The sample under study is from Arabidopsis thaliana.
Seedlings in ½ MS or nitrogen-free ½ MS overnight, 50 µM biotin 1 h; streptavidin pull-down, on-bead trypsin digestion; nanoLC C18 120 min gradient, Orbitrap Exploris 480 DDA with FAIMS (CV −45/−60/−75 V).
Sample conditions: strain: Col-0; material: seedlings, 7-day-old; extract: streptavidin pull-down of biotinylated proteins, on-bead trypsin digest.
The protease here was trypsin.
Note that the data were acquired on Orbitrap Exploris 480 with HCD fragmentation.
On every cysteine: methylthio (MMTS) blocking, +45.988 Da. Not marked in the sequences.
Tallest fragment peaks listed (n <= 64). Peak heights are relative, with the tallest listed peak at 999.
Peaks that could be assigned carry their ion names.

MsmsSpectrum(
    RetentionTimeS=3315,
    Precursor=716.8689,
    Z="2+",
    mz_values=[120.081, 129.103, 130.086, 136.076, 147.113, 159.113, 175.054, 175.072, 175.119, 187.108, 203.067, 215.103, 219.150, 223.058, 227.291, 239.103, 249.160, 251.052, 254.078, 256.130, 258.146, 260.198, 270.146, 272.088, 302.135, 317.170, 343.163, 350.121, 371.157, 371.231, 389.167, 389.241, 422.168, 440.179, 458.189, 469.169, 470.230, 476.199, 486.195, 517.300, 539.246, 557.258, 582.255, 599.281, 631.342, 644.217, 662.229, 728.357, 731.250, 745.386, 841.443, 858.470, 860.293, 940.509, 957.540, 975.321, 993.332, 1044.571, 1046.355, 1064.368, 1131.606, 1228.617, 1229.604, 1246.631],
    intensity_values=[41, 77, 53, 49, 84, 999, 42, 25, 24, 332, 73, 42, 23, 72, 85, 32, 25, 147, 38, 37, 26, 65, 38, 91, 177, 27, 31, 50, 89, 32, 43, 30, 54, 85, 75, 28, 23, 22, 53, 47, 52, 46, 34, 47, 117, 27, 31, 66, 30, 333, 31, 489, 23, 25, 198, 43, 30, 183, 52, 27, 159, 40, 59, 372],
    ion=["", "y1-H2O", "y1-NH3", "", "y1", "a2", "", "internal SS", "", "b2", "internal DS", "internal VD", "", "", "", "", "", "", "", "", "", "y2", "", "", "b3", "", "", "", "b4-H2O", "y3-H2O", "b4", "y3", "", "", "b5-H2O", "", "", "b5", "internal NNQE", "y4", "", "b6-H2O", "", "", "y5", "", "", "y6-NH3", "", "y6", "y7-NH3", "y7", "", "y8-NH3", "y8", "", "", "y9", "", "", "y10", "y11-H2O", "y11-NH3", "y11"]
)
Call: SVDSSVINNQELK, probability 99%
Elemental formula: C59H101N17O24
Mass error: +1.9 ppm
Backbone bonds with an ion: 11 of 12
Precursor neutral mass: 1431.723 Da
Stretches of unproven order: S1-V2